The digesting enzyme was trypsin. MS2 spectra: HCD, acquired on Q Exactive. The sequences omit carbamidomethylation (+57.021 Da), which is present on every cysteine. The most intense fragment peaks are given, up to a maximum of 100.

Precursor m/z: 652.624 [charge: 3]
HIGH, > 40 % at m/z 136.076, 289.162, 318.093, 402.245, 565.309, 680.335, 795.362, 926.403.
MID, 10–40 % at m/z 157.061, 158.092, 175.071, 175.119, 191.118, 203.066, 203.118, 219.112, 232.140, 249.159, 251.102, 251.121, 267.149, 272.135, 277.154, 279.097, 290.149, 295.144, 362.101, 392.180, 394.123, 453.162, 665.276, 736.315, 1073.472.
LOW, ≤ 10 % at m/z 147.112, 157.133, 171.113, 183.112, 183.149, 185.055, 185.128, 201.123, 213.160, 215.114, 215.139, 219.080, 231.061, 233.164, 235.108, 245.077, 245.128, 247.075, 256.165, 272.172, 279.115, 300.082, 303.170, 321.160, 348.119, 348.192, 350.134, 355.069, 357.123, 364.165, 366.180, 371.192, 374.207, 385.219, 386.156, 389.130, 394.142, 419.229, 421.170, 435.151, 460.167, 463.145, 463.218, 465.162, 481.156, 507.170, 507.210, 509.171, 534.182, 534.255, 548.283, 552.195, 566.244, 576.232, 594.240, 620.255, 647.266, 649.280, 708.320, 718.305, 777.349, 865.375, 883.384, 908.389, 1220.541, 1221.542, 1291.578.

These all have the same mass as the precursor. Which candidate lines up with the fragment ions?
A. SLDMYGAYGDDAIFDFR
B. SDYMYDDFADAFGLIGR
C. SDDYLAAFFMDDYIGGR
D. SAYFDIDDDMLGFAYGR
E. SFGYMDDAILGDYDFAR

(C)
Matches among the b and y ions: 3 for A, 3 for B, 18 for C, 2 for D and 2 for E.

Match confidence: 99%
Ions assigned: 136.076 -> imm. Y | 157.133 -> internal-LA-CO | 158.092 -> y1-NH3+ | 171.113 -> internal-IG | 175.071 -> a2+ | 175.119 -> y1+ | 185.055 -> b2-H2O+ | 185.128 -> internal-LA | 191.118 -> internal-AF-CO | 203.066 -> b2+ | 215.114 -> y2-NH3+ | 219.080 -> internal-MD-CO | 219.112 -> internal-AF | 231.061 -> internal-DD | 232.140 -> y2+ | 247.075 -> internal-MD | 249.159 -> internal-YL-CO | 251.102 -> internal-DY-CO | 251.121 -> internal-FM-CO | 256.165 -> internal-LAA | 267.149 -> internal-FF-CO | 272.135 -> y3-NH3+ | 277.154 -> internal-YL | 279.097 -> internal-DY | 279.115 -> internal-FM | 289.162 -> y3+ | 290.149 -> internal-AAF | 295.144 -> internal-FF | 300.082 -> b3-H2O+ | 318.093 -> b3+ | 348.192 -> internal-YLA | 362.101 -> internal-MDD | 366.180 -> internal-AFF | 385.219 -> y4-NH3+ | 392.180 -> internal-DYL | 394.123 -> internal-DDY | 394.142 -> internal-FMD | 402.245 -> y4+ | 419.229 -> internal-YLAA | 453.162 -> a4+ | 463.145 -> b4-H2O+ | 463.218 -> internal-DYLA | 481.156 -> b4+ | 507.210 -> internal-DDYL | 509.171 -> internal-FMDD | 548.283 -> y5-NH3+ | 565.309 -> y5+ | 566.244 -> a5+ | 576.232 -> b5-H2O+ | 594.240 -> b5+ | 647.266 -> b6-H2O+ | 665.276 -> b6+ | 680.335 -> y6+ | 708.320 -> a7+ | 718.305 -> b7-H2O+ | 736.315 -> b7+ | 777.349 -> y7-H2O+ | 795.362 -> y7+ | 865.375 -> b8-H2O+ | 883.384 -> b8+ | 908.389 -> y8-H2O+ | 926.403 -> y8+ | 1073.472 -> y9+ | 1220.541 -> y10+ | 1221.542 -> y10+ M+1 | 1291.578 -> y11+